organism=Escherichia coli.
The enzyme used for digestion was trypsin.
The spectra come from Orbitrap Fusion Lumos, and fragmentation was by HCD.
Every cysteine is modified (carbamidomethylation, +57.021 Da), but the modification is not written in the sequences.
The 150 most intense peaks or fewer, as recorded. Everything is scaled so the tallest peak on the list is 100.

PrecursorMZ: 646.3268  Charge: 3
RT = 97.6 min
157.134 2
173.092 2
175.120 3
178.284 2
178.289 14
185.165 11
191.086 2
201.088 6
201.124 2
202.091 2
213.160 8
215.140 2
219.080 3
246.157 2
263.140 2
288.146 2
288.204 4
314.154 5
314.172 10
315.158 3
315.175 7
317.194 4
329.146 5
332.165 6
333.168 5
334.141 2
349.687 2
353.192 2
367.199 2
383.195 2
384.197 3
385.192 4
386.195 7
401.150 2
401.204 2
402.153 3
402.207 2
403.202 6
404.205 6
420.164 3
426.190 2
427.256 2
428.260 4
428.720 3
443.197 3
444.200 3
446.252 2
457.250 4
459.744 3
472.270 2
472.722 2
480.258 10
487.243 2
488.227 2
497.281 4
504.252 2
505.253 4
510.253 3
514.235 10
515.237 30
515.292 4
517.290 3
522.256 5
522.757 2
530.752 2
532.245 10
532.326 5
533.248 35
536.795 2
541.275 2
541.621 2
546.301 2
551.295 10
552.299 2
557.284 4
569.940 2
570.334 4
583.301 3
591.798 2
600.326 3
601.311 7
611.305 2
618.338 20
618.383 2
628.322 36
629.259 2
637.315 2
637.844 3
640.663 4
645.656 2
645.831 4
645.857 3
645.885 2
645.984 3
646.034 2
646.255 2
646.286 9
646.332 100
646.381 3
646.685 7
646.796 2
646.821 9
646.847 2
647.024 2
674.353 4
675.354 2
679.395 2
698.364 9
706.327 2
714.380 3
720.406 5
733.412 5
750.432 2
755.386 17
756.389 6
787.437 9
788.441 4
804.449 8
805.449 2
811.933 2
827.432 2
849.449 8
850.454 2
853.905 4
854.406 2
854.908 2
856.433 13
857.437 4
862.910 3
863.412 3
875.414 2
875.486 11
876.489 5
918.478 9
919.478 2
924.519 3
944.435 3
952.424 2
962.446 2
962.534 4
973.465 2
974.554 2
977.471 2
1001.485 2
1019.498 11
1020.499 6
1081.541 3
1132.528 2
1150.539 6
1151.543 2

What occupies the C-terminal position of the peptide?
The residue is arginine (R).

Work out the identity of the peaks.
175.120: y1
185.165: a2
213.160: b2
246.157: y2
317.194: y3
334.141: int. FAD
349.687: y6++
428.720: y8++
480.258: y4
510.253: y9++
551.295: y5
552.299: y5 isotope
646.332: parent+++
674.353: b6
675.354: b6 isotope
698.364: y6
755.386: y7
756.389: y7 isotope
787.437: b7
788.441: b7 isotope
853.905: y15-H2O++
854.406: y15-H2O++ isotope
854.908: y15-H2O++ 2nd isotope
856.433: y8
857.437: y8 isotope
862.910: y15++
863.412: y15++ isotope
918.478: b8
919.478: b8 isotope
1001.485: y9-H2O
1019.498: y9
1020.499: y9 isotope
1081.541: b9
1132.528: y10-H2O
1150.539: y10
1151.543: y10 isotope

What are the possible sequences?
VIFADQIMYTGFAYAAR
P(correct): 99%